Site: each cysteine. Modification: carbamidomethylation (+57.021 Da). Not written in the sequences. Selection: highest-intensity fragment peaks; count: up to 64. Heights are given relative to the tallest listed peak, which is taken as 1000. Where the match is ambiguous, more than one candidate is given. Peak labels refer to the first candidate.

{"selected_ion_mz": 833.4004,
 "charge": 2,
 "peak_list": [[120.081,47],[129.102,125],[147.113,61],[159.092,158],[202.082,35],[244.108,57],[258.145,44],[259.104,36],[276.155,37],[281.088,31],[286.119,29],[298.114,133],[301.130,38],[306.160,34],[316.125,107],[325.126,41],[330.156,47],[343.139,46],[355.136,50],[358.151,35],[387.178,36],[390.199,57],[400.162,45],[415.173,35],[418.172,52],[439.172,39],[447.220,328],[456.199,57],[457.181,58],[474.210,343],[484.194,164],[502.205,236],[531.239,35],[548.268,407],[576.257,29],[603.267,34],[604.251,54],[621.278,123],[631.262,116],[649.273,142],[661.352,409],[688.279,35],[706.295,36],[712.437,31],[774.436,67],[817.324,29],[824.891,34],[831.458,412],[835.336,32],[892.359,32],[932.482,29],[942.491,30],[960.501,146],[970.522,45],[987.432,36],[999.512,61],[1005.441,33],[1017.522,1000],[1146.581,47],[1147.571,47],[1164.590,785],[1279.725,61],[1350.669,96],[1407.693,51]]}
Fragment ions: 147.113 y1 +K; 276.155 y2 +E; 390.199 y3 +N; 447.220 y4 +G; 548.268 y5 +T; 661.352 y6 +L; 774.436 y7 +I; 831.458 y8 +G; 960.501 y9 +E; 1017.522 y10 +G; 1164.590 y11 +F; 1350.669 y12 +W; 1407.693 y13 +G; 202.082 b3 +SGG; 259.104 b4 +G; 316.125 b5 +G; 502.205 b6 +W; 649.273 b7 +F; 706.295 b8 +G; 835.336 b9 +E; 892.359 b10 +G; 1005.441 b11 +I; 129.102 y1-H2O; 258.145 y2-H2O; 531.239 y5-NH3; 942.491 y9-H2O; 999.512 y10-H2O; 1146.581 y11-H2O; 1147.571 y11-NH3; 298.114 b5-H2O; 484.194 b6-H2O; 631.262 b7-H2O; 688.279 b8-H2O; 817.324 b9-H2O; 987.432 b11-H2O; 474.210 a6; 621.278 a7; 824.891 precursor-NH3++; 244.108 int(GW); 301.130 int(GGW); 358.151 int(GGGW); 120.081 immonium F; 159.092 immonium W
Best candidate: SGGGGWFGEGILTGNEK, 0.99
Molecular formula: C73H108N20O25
Calculated monoisotopic mass: 1664.7794 Da
Precursor mass error: +4.1 ppm
Bond coverage: 14 of 16
Species: Homo sapiens
Measured neutral mass: 1664.786 Da
Specificity: one end was not made by the enzyme

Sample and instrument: Species sampled: Homo sapiens. The peptides result from digestion with trypsin. Mass spectrometer: Orbitrap Fusion Lumos.